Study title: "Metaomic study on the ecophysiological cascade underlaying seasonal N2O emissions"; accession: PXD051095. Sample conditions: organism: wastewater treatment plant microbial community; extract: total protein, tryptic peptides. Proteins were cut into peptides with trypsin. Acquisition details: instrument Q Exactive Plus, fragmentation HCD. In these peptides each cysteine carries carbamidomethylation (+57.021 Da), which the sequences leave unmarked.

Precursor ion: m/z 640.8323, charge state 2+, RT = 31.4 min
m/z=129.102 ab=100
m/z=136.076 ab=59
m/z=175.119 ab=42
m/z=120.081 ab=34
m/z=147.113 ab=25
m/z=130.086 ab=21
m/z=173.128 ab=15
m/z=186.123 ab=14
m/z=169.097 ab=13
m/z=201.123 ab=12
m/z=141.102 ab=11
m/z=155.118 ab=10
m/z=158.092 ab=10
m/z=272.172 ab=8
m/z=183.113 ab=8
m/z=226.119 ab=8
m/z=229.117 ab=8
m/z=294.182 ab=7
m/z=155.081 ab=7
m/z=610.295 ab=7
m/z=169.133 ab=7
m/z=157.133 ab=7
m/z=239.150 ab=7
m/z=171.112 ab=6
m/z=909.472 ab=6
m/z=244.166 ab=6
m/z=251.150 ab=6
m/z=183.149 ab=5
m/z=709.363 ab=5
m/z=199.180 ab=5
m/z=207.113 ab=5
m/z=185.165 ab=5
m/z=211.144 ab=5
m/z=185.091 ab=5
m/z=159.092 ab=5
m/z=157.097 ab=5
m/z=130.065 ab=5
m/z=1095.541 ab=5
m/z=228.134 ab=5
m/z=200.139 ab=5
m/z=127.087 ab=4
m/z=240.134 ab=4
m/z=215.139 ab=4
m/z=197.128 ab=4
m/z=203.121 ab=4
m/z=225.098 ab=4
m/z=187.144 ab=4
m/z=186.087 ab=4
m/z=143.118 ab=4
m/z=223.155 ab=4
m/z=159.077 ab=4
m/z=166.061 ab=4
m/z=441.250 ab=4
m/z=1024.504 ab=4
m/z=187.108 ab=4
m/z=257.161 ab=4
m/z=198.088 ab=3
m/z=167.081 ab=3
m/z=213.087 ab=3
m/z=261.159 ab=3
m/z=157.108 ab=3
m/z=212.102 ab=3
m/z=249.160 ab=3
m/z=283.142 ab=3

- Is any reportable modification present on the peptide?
  No, there is none to report.

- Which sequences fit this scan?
  GKADSIVSSFNR
Chance of being right: 99%
Alternative assignments: n/a

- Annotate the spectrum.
  120.081 -> imm. F | 157.108 -> y1-H2O | 158.092 -> y1-NH3 | 169.097 -> b2-NH3 | 175.119 -> y1 | 186.123 -> b2 | 239.150 -> b3-H2O | 240.134 -> b3-NH3 | 257.161 -> b3 | 610.295 -> y5 | 709.363 -> y6 | 909.472 -> y8 | 1024.504 -> y9 | 1095.541 -> y10

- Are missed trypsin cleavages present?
  Total missed: 1 (after K2).

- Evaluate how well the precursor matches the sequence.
  The calculated value is m/z 640.8333, and the resulting error is -1.6 ppm.

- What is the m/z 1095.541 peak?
  Ion: y10. m/z: 1095.541. Corresponds to the last 10 residues (ADSIVSSFNR), charge 1+.

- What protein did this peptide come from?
  Aconitate hydratase A (acnA, A0A0K2G845, Nitrospira moscoviensis), residues 434 to 445; number of other genes with the same peptide: 1.